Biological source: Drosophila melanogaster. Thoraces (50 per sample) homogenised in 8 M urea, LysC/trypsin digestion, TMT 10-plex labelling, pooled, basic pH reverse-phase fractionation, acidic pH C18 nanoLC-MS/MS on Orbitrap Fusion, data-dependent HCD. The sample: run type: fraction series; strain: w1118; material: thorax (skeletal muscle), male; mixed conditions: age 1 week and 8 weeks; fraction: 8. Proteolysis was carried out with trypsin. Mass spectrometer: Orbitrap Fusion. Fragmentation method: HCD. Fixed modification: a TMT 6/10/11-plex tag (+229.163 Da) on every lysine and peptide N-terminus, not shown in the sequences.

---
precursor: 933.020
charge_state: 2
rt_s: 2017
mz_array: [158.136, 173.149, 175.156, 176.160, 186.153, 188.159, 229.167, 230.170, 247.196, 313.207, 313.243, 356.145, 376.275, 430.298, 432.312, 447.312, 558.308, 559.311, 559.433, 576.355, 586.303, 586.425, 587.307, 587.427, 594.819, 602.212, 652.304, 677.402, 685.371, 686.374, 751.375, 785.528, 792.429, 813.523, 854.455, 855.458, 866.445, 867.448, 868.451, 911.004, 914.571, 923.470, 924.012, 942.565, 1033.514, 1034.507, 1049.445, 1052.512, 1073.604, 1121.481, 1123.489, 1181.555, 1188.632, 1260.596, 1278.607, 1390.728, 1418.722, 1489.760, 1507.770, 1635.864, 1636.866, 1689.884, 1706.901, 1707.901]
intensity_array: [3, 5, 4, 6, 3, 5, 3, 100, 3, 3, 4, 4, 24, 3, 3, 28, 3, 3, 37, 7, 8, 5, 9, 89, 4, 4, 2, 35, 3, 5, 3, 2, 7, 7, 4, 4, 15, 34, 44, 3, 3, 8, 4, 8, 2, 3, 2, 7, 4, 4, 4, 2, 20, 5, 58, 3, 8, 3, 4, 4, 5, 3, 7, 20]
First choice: KPEEMDTEAK
Confidence: 99%
PTMs: only the fixed ones
Intensity explained: 68%
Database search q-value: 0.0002
Taxon: Drosophila melanogaster
Observed mass: 1864.025 Da
Peaks accounted for:
376.275,y1
447.312,y2
576.355,y3
677.402,y4
792.429,y5
923.470,y6
1052.512,y7
1181.555,y8
1278.607,y9
587.427,b1
813.523,b3
942.565,b4
1073.604,b5
1188.632,b6
594.819,b6^2
1418.722,b8
1489.760,b9
1034.507,y7-H2O
1260.596,y9-H2O
586.303,b6-NH3^2
559.433,a1
785.528,a3
914.571,a4
1390.728,a8
924.012,precursor-H2O^2
356.145,internal PEE
602.212,internal PEEMD
230.170,intact tag